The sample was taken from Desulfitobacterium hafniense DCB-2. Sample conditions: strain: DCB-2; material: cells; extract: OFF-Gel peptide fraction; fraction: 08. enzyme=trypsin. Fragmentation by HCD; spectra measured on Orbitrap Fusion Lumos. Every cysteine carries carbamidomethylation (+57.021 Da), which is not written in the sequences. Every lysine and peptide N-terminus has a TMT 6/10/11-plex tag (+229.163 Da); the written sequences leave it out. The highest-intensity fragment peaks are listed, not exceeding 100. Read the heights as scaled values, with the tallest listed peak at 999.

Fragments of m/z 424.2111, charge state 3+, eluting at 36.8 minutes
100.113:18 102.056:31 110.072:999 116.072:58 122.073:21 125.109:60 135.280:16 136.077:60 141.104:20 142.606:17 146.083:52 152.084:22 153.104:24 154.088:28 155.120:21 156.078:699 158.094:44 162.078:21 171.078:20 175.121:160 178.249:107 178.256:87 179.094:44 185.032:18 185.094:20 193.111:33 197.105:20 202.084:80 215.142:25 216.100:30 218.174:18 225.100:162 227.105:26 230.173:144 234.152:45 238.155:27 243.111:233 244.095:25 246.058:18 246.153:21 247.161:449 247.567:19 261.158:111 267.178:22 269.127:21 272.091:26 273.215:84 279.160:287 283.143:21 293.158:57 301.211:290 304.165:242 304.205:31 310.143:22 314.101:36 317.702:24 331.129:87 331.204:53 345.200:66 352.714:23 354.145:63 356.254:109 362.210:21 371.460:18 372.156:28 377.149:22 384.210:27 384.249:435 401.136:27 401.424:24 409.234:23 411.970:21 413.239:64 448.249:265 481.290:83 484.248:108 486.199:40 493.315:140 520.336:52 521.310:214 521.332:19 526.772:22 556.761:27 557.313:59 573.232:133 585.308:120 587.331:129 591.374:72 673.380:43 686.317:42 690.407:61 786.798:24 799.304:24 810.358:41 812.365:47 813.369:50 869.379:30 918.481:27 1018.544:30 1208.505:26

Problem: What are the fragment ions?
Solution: y1 at 156.078; y2 at 243.111; y3 at 372.156; y4 at 486.199; y5 at 573.232; y6 at 686.317; b1 at 301.211; b2 at 448.249; b3 at 585.308; b3++ at 293.158; y2-H2O at 225.100; y3-H2O at 354.145; b2-CH4SO at 384.249; b3-CH4SO at 521.310; b5-H2O++ at 384.210; a1 at 273.215; a3 at 557.313; int. SNE at 331.129; immonium E at 102.056; immonium H at 110.072; whole tag at 230.173

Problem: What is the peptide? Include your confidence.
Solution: AM[+15.9949]HLSNESH
How sure: 0.99

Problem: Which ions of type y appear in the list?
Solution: y1, y2, y3, y4, y5 and y6.

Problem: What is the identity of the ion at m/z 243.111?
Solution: The peak at m/z 243.111 is assigned to y2, which represents the last 2 residues (SH), charge 1+.

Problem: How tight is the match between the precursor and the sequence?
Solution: The theoretical value, m/z 424.2064, yields a relative error of +11.0 ppm.